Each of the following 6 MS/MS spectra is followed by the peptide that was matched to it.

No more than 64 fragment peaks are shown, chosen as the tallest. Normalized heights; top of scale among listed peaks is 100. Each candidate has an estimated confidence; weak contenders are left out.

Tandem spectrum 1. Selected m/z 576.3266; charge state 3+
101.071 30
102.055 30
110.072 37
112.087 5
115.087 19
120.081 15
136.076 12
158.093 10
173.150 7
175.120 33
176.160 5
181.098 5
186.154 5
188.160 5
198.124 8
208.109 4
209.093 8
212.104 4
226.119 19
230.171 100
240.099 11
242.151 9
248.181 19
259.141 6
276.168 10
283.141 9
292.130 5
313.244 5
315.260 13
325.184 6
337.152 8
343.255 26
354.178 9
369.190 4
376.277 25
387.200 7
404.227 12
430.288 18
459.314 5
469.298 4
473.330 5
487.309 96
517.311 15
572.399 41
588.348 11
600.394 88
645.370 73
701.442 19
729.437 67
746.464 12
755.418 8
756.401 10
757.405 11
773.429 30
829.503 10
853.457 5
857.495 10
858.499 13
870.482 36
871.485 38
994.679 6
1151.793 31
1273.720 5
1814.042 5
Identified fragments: 175.120: y1; 276.168: y2; 404.227: y3; 517.311: y4; 588.348: y5; 645.370: y6; 773.429: y7; 870.482: y8; 343.255: b1; 430.288: b2; 487.309: b3; 600.394: b4; 729.437: b5; 857.495: b6; 158.093: y1-NH3; 259.141: y2-NH3; 387.200: y3-NH3; 755.418: y7-H2O; 756.401: y7-NH3; 853.457: y8-NH3; 469.298: b3-H2O; 315.260: a1; 459.314: a3; 572.399: a4; 701.442: a5; 829.503: a6; 198.124: internal-QP-CO; 226.119: internal-QP; 242.151: internal-LQ; 283.141: internal-PQG; 354.178: internal-QPQ; 101.071: immonium Q; 102.055: immonium E; 112.087: immonium R-NH3; 230.171: intact tag; 871.485: y8 isotope
Possible identities:
* [TMT6plex]-LSGLEQPQGALQTR (confidence 0.99)
Chemical formula: C71[13C]4H128N21[15N]O24; Calculated mass: 1725.9576 Da; Share of listed intensity explained: 76%; Measured neutral mass: 1725.958 Da

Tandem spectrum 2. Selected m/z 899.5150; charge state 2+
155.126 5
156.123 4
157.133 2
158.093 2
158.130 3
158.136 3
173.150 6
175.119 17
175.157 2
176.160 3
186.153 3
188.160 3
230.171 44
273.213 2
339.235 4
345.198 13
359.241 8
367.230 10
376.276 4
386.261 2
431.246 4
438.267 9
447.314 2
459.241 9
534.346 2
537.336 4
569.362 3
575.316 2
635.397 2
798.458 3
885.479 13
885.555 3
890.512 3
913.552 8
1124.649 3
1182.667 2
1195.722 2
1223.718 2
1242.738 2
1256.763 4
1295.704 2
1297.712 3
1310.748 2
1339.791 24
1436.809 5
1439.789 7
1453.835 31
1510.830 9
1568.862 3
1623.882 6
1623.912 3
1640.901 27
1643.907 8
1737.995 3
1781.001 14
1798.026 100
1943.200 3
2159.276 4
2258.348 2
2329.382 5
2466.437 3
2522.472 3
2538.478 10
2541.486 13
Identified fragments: 175.119: y1; 359.241: y3; 575.316: y5; 885.479: y8; 1242.738: y9; 1339.791: y10; 1453.835: y11; 345.198: b1; 459.241: b2; 913.552: b4; 1124.649: b6; 1223.718: b7; 1310.748: b8; 1439.789: b9; 1510.830: b10; 1623.912: b11; 158.093: y1-NH3; 1436.809: y11-NH3; 431.246: a2; 885.555: a4; 1195.722: a7; 890.512: p-H2O 2+; 1798.026: p; 569.362: internal-NPK[TMT6plex]; 230.171: intact tag
Possible identities:
* [TMT6plex]-DNPK[TMT6plex]PNVSEALR (confidence 0.99)
Chemical formula: C72[13C]8H134N20[15N]2O24; Calculated mass: 1797.0150 Da; Share of listed intensity explained: 62%; Measured neutral mass: 1797.015 Da

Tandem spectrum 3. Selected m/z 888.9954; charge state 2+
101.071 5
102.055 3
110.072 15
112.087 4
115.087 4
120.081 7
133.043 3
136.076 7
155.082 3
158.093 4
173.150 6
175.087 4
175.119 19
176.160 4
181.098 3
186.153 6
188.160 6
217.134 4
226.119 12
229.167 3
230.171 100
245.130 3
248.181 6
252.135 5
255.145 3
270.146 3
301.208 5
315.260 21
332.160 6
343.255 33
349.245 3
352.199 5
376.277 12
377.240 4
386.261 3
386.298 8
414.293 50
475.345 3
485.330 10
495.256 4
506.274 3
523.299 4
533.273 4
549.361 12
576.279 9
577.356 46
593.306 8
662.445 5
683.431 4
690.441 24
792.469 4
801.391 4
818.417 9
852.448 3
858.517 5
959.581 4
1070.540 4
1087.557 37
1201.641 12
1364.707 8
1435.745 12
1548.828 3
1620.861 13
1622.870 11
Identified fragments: 175.119: y1; 593.306: y5; 818.417: y7; 1087.557: y10; 343.255: b1; 414.293: b2; 577.356: b3; 690.441: b4; 959.581: b7; 158.093: y1-NH3; 332.160: y3-NH3; 576.279: y5-NH3; 801.391: y7-NH3; 315.260: a1; 386.298: a2; 549.361: a3; 662.445: a4; 217.134: internal-PF-CO; 226.119: internal-PQ; 245.130: internal-PF; 252.135: internal-PTA-H2O; 270.146: internal-PTA; 495.256: internal-PTAPQ; 101.071: immonium Q; 112.087: immonium R-NH3; 120.081: immonium F; 136.076: immonium Y; 230.171: intact tag
Possible identities:
* [TMT6plex]-LAYLPTAPQPFSSR (confidence 0.99)
Chemical formula: C80[13C]4H130N19[15N]O22; Calculated mass: 1775.9773 Da; Share of listed intensity explained: 69%; Measured neutral mass: 1775.976 Da

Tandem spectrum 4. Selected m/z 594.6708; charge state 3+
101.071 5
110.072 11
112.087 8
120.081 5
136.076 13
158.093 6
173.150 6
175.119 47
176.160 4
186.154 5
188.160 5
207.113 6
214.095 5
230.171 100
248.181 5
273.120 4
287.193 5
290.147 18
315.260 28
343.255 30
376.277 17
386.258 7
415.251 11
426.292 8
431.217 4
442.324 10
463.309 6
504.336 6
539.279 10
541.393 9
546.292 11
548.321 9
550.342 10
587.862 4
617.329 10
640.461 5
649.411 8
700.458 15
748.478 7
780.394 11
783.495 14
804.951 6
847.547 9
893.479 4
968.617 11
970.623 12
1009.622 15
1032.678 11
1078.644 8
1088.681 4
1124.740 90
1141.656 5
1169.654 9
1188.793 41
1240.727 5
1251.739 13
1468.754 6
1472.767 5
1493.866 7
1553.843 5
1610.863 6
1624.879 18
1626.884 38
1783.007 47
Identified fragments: 175.119: y1; 290.147: y2; 287.193: b1; 415.251: b2; 546.292: b3; 617.329: b4; 780.394: b5; 893.479: b6; 158.093: y1-NH3; 273.120: y2-NH3; 101.071: immonium Q; 112.087: immonium R-NH3; 136.076: immonium Y; 230.171: intact tag
Possible identities:
* [TMT6plex]-GQMAYIK[TMT6plex]LEDR (confidence 0.99)
Chemical formula: C73[13C]8H134N18[15N]2O22S; Calculated mass: 1780.9911 Da; Share of listed intensity explained: 29%; Measured neutral mass: 1780.991 Da

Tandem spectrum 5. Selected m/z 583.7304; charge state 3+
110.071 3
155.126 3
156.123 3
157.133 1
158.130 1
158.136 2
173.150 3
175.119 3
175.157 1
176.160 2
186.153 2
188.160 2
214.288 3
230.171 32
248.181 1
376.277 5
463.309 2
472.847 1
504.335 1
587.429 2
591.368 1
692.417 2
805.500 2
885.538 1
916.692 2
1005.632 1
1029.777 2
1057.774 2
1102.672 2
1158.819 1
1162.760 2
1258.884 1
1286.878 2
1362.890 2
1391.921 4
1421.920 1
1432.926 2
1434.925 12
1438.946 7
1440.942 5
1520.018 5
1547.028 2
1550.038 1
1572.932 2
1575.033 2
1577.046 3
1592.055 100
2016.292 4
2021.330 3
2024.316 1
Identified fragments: 376.277: y1; 463.309: y2; 591.368: y3; 692.417: y4; 805.500: y5; 1162.760: y6; 587.429: b1; 472.847: b2 2+; 1057.774: b3; 1158.819: b4; 1286.878: b5; 916.692: a2; 1029.777: a3; 1258.884: a5; 230.171: intact tag
Possible identities:
* [TMT6plex]-K[TMT6plex]K[TMT6plex]LTQSK[TMT6plex] (confidence 0.90)
Chemical formula: C68[13C]16H149N15[15N]4O19; Calculated mass: 1748.1695 Da; Share of listed intensity explained: 24%; Measured neutral mass: 1748.169 Da

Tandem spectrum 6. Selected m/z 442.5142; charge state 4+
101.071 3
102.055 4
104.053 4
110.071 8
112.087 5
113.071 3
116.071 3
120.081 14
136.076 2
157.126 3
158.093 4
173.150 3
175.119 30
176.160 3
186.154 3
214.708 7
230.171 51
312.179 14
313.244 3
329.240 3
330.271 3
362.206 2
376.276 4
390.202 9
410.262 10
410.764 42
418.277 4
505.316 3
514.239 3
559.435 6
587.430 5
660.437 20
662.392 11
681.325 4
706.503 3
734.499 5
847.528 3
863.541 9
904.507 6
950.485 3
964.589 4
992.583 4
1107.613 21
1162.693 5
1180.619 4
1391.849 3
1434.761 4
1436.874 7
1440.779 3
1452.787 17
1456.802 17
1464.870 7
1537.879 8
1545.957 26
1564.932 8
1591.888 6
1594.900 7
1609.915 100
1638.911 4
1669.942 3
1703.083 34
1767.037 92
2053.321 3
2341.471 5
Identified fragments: 175.119: y1; 660.437: y3; 904.507: y5; 1180.619: y7; 587.430: b1; 734.499: b2; 863.541: b3; 992.583: b4; 1107.613: b5; 1464.870: b6; 158.093: y1-NH3; 559.435: a1; 706.503: a2; 964.589: a4; 1436.874: a6; 1767.037: p; 101.071: immonium Q; 102.055: immonium E; 112.087: immonium R-NH3; 120.081: immonium F; 230.171: intact tag
Possible identities:
* [TMT6plex]-K[TMT6plex]FEEDK[TMT6plex]QR (confidence 0.99)
Chemical formula: C70[13C]12H134N17[15N]3O22; Calculated mass: 1766.0295 Da; Share of listed intensity explained: 42%; Measured neutral mass: 1766.028 Da

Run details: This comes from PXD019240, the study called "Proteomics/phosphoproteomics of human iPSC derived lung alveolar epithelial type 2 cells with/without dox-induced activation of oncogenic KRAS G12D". Derived from Homo sapiens. The peptides come from proteins digested with trypsin. Data were collected on Q Exactive HF-X. Processing: isotope clusters collapsed and converted to charge 1; other peaks left as measured.